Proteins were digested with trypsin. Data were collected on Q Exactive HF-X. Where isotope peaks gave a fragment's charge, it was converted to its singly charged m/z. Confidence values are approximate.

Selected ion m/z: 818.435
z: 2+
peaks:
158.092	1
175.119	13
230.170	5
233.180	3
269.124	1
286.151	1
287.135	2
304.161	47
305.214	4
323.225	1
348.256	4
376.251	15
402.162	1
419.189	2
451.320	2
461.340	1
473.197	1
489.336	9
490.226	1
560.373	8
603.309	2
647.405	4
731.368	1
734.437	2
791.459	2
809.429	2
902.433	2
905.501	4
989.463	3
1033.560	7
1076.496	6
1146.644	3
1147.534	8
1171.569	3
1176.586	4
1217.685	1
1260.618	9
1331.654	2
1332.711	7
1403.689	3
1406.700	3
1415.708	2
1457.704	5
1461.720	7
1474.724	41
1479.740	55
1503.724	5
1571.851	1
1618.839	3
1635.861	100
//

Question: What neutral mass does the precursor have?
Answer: Neutral mass: 1634.855 Da; formula: (m/z − 1.00728) × 2.

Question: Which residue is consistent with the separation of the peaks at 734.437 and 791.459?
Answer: Observed difference: 57.022. Matching residue: glycine (G). Residue mass: 57.021.

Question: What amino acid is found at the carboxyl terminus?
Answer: Arginine, written R.

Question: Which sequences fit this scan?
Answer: [TMTpro]-ALASSGNQLADER (prob. 99%)

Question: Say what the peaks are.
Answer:
ion	m/z
y(1)-NH3+	158.09
y(1)+	175.12
y(2)-H2O+	286.15
y(2)-NH3+	287.14
y(2)+	304.16
tag ion	305.21
a(1)+	348.26
b(1)+	376.25
y(3)-NH3+	402.16
y(3)+	419.19
a(2)+	461.34
y(4)-NH3+	473.20
b(2)+	489.34
y(4)+	490.23
b(3)+	560.37
y(5)+	603.31
b(4)+	647.41
y(6)+	731.37
b(5)+	734.44
b(6)+	791.46
parent-H2O++	809.43
y(8)+	902.43
b(7)+	905.50
y(9)+	989.46
b(8)+	1033.56
y(10)+	1076.50
b(9)+	1146.64
y(11)+	1147.53
b(10)+	1217.69
y(12)+	1260.62
b(11)+	1332.71
parent+	1635.86